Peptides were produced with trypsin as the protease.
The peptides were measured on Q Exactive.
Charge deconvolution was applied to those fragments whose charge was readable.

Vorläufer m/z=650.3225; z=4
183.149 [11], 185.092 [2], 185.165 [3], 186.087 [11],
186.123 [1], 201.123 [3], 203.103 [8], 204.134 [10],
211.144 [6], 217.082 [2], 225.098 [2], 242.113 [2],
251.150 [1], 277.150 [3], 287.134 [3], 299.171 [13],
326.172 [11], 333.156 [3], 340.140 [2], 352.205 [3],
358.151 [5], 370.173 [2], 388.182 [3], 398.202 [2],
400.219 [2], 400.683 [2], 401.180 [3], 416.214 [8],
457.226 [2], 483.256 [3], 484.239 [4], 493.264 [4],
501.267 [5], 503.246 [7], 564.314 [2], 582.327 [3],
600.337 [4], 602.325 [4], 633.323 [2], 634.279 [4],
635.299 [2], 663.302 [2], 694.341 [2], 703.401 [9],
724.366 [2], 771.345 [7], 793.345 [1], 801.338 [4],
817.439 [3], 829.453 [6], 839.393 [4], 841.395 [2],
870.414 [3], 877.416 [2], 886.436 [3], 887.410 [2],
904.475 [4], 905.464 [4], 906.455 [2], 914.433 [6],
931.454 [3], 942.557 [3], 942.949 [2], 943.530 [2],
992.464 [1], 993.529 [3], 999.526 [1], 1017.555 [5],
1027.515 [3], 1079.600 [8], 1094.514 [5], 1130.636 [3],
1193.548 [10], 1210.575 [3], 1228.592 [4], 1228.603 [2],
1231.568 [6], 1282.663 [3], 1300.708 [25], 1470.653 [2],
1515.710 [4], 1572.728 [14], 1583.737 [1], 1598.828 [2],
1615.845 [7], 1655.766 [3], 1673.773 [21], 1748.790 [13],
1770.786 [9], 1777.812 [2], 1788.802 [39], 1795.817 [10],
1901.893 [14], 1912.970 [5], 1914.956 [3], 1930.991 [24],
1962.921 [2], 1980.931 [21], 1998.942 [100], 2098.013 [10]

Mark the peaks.
183.149 [int PL-CO], 185.092 [b2-H2O], 186.087 [int GQ], 186.123 [y2-H2O], 203.103 [b2], 204.134 [y2], 211.144 [int PL], 217.082 [int DT], 225.098 [int HS], 242.113 [b3-H2O], 251.150 [int LH], 287.134 [int TGQ], 299.171 [int GQL], 326.172 [int PLD], 370.173 [b4-H2O], 388.182 [b4], 398.202 [y4-H2O], 400.219 [int TGQL], 416.214 [y4], 483.256 [b5-H2O], 484.239 [b5-NH3], 501.267 [b5], 503.246 [y5], 582.327 [b6-H2O], 600.337 [b6], 771.345 [y7], 870.414 [y8], 905.464 [b18-H2O++], 1094.514 [y10], 1231.568 [y11], 1515.710 [y14], 1572.728 [y15], 1655.766 [y16-H2O], 1673.773 [y16], 1770.786 [y17-H2O], 1788.802 [y17], 1901.893 [y18], 1980.931 [y19-H2O], 1998.942 [y19], 2098.013 [y20]

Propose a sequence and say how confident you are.
* TTGQLVPLDTGGNLHSHVHMSPDGK (prob. 0.99)

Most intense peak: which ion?
m/z 1998.942 is y19: the last 19 residues (PLDTGGNLHSHVHMSPDGK), charge 1+.

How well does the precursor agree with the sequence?
The m/z calculates to 650.3237, so the error is -1.8 ppm.